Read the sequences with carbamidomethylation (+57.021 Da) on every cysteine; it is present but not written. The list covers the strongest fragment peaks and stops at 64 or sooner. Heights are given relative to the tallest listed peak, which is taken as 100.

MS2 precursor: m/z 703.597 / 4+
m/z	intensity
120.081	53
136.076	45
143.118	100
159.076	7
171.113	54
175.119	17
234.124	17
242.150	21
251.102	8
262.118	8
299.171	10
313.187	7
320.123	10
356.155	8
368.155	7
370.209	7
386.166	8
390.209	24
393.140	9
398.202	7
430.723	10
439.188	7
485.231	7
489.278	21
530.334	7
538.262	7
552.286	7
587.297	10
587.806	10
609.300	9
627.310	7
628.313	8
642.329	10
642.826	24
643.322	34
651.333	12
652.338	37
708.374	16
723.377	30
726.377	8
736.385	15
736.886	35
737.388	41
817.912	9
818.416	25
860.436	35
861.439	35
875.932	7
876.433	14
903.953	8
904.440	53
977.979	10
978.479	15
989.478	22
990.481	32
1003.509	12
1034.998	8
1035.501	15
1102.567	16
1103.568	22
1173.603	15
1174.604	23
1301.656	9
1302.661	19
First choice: GIASGGTTVNFGDYGIQALEHAYVTNR - 99%
Formula: C123H187N35O41
Matched intensity: 58%
Bonds covered: 14 of 26
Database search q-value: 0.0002
Protein match: Large ribosomal subunit protein uL16 (rplP, P9WHD5)
Taxon: Mycobacterium tuberculosis
Neutral mass: 2810.359 Da
Order not shown by the fragments: G1-I2, S4-D13, G15-I16, T25-N26
Annotated peaks: 175.119 y1+, 390.209 y3+, 489.278 y4+, 652.338 y5+, 723.377 y6+, 860.436 y7+, 430.723 y7++, 989.478 y8+, 1102.567 y9+, 1173.603 y10+, 1301.656 y11+, 651.333 y11++, 736.385 y13++, 817.912 y14++, 171.113 b2+, 242.150 b3+, 642.329 y11-H2O++, 627.310 b8-H2O+, 726.377 b9-H2O+, 143.118 a2+, 159.076 internal-AS, 234.124 internal-NF-CO, 262.118 internal-NF, 299.171 internal-GIQ, 313.187 internal-IQA, 320.123 internal-FGD, 370.209 internal-GIQA, 393.140 internal-GDYG, 120.081 Imm-F, 136.076 Imm-Y, 861.439 y7+ isotope, 1103.568 y9+ isotope

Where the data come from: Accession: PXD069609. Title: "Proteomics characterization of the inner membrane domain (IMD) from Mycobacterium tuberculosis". Derived from Mycobacterium tuberculosis TBR27. Enzyme: trypsin. The instrument was Q Exactive.